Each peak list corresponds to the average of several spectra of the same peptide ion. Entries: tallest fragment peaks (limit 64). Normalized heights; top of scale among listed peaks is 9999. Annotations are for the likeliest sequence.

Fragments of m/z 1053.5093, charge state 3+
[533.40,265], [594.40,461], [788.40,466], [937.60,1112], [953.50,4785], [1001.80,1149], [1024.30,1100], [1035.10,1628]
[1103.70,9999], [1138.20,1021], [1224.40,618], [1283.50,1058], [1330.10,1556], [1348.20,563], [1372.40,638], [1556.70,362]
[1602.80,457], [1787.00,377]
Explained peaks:
  594.40 y5+
  953.50 y8+ +PYV
  1024.30 y9+ +A
  1138.20 y10+ +N
  1372.40 y12+ +SM(ox)
  1556.70 y14+ +AL
  1035.10 y19++
  1330.10 y24++
  1602.80 b15+
  1787.00 b17+ +AL
  937.60 b18++ +S
  1103.70 b21++ +M(ox)NA
  1283.50 b24++ +PYV
  1001.80 b19-H2O++
  1224.40 b23-H2O++
Call: TQGLTPVTYQQAQSVALSM(ox)NAPYVEC(cam)SAK
Confidence in the match: 0.90
Not ruled out: none found
Calculated mass: 3157.5060 Da
Intensity explained: 95%
Protein match: GTP-binding protein rho4 (rho4, Q874R1)
Taxon: Schizosaccharomyces pombe
Residues the ladder does not order: T1-T5, P6-Q10, Q11-V15, A16-L17, P22-V24, E25-K29

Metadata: The origin of the sample is Schizosaccharomyces pombe. Fragmentation | CID. Fragment masses are of low resolution, good to about 0.5 m/z.